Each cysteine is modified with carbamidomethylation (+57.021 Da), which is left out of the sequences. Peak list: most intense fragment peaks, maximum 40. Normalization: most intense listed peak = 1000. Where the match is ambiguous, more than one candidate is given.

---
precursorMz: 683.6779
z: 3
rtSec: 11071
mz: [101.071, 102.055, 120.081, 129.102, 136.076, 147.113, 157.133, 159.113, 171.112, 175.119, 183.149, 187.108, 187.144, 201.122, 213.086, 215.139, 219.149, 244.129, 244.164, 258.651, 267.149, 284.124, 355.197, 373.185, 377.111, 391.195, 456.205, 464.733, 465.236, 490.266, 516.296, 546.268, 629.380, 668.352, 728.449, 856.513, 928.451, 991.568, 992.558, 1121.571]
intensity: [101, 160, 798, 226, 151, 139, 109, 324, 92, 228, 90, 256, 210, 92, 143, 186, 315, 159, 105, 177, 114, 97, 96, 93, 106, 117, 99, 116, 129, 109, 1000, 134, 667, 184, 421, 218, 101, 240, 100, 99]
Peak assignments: 175.119 = y1, 516.296 = y4, 258.651 = y4 2+, 629.380 = y5, 728.449 = y6, 856.513 = y7, 187.108 = b2, 244.129 = b3, 391.195 = b4, 490.266 = b5, 373.185 = b4-H2O, 159.113 = a2, 377.111 = internal CES, 456.205 = internal PTEQ, 101.071 = Imm-Q, 102.055 = Imm-E, 120.081 = Imm-F
Putative peptide: SVGFVCESPTEQVLPMLR 0.99
Modified residues: only the fixed ones
Calculated mass: 2048.0071 Da
Share of listed intensity explained: 61%
Protein's organism: Homo sapiens
Measured neutral mass: 2048.012 Da
Order not fixed by the main ion series: S1-V2, C6-E11, P15-L17

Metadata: The sample derives from Homo sapiens. Sample details: material: colorectal tissue, microdissected cells (FFPE); clinical group: adenoma. Fragmentation was carried out by HCD.